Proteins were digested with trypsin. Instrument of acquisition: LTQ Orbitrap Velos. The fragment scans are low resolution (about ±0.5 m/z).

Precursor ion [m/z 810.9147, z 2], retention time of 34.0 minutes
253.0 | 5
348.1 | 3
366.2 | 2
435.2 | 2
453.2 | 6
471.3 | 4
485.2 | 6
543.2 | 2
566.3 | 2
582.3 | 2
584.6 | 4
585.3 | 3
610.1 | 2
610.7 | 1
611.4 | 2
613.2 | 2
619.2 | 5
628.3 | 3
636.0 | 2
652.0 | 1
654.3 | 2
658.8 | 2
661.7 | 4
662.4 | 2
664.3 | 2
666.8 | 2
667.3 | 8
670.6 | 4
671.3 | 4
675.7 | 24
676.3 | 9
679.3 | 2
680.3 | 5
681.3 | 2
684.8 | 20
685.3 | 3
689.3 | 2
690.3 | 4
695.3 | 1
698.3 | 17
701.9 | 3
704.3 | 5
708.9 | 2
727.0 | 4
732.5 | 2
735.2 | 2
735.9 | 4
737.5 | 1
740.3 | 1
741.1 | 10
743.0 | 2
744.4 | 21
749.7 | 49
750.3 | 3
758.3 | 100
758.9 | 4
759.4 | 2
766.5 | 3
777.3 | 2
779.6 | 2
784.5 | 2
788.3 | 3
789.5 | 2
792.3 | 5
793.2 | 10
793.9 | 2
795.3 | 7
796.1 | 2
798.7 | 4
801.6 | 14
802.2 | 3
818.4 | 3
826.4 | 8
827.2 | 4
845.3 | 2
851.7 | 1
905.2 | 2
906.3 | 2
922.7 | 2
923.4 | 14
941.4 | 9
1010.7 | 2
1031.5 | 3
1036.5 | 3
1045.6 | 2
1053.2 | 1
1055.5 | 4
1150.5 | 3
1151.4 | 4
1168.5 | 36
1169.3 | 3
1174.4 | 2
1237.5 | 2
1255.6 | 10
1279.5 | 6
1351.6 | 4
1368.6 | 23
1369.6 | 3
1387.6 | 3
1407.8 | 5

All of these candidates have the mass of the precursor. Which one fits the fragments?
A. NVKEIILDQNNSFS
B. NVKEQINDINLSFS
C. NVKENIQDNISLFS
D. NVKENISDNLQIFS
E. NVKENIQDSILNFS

(C)
The b and y ion matches total 11 for A, 16 for B, 25 for C, 16 for D and 18 for E.

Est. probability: 99%
Fragment matches: y2 (253.0) | y3 (366.2) | y5 (566.3) | y7 (795.3) | y8 (923.4) | y9 (1036.5) | y11 (1279.5) | y12 (1407.8) | y12++ (704.3) | b5 (585.3) | b6 (698.3) | b7 (826.4) | b8 (941.4) | b9 (1055.5) | b10 (1168.5) | b11 (1255.6) | b12 (1368.6) | b12++ (684.8) | b13++ (758.3) | y3-H2O (348.1) | y6-H2O (662.4) | y7-H2O (777.3) | b10-NH3 (1151.4) | b11-H2O (1237.5) | b12-NH3 (1351.6) | parent-H2O++ (801.6) | y7 isotope (796.1) | b7 isotope (827.2) | b12 isotope (1369.6)